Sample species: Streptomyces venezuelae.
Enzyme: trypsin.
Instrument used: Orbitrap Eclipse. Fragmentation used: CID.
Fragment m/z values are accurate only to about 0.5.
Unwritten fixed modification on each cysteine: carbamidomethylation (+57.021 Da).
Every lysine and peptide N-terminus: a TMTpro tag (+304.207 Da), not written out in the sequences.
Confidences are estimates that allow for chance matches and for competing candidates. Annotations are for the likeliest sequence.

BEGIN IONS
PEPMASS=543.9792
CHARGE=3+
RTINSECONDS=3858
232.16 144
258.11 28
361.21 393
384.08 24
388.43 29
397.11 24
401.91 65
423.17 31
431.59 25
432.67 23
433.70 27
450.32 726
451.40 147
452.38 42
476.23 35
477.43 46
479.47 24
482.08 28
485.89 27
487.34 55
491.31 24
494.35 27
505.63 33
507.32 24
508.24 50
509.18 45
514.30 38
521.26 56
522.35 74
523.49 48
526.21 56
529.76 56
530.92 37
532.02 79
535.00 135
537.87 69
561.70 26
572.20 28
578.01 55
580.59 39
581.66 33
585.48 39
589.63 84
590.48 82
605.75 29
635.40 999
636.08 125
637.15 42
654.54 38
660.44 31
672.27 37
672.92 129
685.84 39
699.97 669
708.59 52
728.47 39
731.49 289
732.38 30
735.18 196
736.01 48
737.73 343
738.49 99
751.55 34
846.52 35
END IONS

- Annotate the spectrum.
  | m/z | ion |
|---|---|
| 635.40 | b9++ |
| 450.32 | b5++ |
| 699.97 | b10++ |
| 361.21 | y3 |
| 731.49 | y7 |
| 232.16 | y2 |
| 589.63 | y5 |
| 846.52 | y8 |
| 476.23 | y4 |
| 660.44 | y6 |
| 732.38 | y7 13C |

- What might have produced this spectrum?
  #1 RPLLDAALDEGR (confident, 99%)

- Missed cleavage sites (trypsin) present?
  None.

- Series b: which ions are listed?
  b5, b9 and b10.

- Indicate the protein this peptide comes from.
  histidine kinase (DEJ48_12955, A0A5P2BUL8), residues 81 to 92 (other genes whose proteins hold it: 5).

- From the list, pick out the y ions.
  y2, y3, y4, y5, y6, y7 and y8.